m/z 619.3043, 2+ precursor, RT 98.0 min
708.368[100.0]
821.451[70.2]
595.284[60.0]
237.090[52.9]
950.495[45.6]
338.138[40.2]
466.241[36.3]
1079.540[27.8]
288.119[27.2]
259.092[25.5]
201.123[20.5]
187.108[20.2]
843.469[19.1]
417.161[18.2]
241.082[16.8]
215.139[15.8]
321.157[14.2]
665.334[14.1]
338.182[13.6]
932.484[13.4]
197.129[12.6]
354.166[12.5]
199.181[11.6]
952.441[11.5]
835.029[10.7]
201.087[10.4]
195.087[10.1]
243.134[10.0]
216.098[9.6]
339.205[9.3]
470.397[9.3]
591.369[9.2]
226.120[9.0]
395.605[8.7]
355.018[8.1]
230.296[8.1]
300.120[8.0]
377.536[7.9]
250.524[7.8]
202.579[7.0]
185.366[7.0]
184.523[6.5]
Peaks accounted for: {"338.182": "y2 +YR", "466.241": "y3 +Q", "595.284": "y4 +E", "708.368": "y5 +L", "821.451": "y6 +L", "950.495": "y7 +E", "1079.540": "y8 +E", "288.119": "b3 +SAE", "417.161": "b4 +E", "321.157": "y2-NH3", "932.484": "y7-H2O", "201.087": "internal-AE", "215.139": "internal-EL-CO", "241.082": "internal-EE-H2O", "243.134": "internal-EL", "259.092": "internal-EE"}
Possible sequences: {"SAEELLEQYR": "almost certain"}
Calculated mass: 1236.5986 Da; Intensity explained: 59%; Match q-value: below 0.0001; Protein's organism: Chlorobaculum tepidum; Neutral mass: 1236.594 Da

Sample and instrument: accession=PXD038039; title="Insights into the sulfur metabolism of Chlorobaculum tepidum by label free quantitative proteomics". Source species: Chlorobaculum tepidum TLS. Experimental condition: material: whole cell lysate; time: 40 hours post incubation. The protease here was trypsin. Tandem mass spectra were obtained by HCD.